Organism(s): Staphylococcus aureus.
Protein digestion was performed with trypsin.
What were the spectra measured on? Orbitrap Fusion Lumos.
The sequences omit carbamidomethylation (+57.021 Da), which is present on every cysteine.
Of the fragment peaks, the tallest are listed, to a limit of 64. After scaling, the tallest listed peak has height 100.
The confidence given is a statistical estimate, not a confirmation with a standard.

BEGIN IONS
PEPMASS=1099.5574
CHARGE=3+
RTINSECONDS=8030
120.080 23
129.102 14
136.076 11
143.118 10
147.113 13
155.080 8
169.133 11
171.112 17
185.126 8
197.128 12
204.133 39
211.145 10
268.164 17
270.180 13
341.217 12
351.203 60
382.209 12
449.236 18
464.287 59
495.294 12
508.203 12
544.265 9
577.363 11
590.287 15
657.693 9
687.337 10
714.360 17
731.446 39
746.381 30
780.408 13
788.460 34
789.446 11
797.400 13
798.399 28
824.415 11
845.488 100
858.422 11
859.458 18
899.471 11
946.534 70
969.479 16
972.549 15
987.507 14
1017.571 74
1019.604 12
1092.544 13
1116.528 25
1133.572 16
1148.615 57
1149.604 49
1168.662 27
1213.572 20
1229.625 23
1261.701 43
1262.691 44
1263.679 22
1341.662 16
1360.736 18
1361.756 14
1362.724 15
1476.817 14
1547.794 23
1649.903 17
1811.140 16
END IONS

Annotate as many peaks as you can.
{"120.080": "Imm-F", "129.102": "y1-H2O", "143.118": "a2", "147.113": "y1", "155.080": "int GP", "171.112": "b2", "204.133": "y2", "268.164": "int PGI", "270.180": "b3", "341.217": "b4", "351.203": "y3", "464.287": "y4", "577.363": "y5", "714.360": "b7", "731.446": "y7", "788.460": "y8", "797.400": "b8-H2O", "845.488": "y9", "946.534": "y10", "969.479": "b10-H2O", "987.507": "b10", "1017.571": "y11", "1116.528": "b11", "1148.615": "y12", "1229.625": "b12", "1261.701": "y13"}

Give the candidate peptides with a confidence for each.
GIVAQNMTTAEIETFGSDAVIMATGGPGIIFGK [0.99]